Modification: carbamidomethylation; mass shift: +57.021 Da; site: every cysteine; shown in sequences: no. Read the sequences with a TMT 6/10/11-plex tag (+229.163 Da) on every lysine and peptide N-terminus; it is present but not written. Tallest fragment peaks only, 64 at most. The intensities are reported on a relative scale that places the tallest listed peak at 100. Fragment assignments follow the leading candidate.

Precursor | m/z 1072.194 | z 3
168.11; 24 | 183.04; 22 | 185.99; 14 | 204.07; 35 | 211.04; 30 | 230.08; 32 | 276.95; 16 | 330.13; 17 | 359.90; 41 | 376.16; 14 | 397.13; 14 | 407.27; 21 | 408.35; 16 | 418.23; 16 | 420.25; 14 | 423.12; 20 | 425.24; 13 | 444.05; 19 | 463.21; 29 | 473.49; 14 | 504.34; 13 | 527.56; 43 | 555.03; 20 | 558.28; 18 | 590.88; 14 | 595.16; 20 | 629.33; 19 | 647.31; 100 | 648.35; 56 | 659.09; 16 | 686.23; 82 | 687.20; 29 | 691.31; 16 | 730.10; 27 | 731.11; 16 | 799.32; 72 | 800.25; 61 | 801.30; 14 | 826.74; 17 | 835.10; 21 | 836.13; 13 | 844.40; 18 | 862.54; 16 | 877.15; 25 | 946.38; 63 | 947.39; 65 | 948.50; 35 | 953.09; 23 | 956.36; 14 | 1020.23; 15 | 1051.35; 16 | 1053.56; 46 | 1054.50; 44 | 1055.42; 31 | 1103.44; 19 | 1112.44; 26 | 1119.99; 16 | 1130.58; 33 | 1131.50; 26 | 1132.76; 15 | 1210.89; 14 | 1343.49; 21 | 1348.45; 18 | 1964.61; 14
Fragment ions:
y1+: 376.16
y2+: 463.21
y4+: 647.31
y7+: 1054.50
b2+: 444.05
b4+: 686.23
b6+: 946.38
b8+: 1130.58
y4-H2O+: 629.33
y8-H3PO4+: 1053.56
b8-H2O+: 1112.44
y7++ or y8-H3PO4++: 527.56
b5+ or y12++: 799.32
y4+ M+1: 648.35
b4+ M+1: 687.20
y7+ M+1: 1055.42
b8+ M+1: 1131.50
ID: VDLELFPSPDM(+15.99)ECADVPLLT(+79.97)PSSK
ID confidence: confident
Mods: oxidation on M11 and phosphorylation on T20; Elemental formula: C133[13C]8H227N28[15N]2O48PS2; Matched intensity: 43%; Backbone bonds with an ion: 8 of 23; From protein: Protein C-ets-1 (ETS1, P14921); Residues: 19-42; Precursor neutral mass: 3213.560 Da

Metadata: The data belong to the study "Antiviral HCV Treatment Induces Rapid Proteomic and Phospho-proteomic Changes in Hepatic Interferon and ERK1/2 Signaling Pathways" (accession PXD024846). The analysed material came from Homo sapiens. What were the spectra measured on? Orbitrap Fusion. Fragment m/z values are accurate only to about 0.5.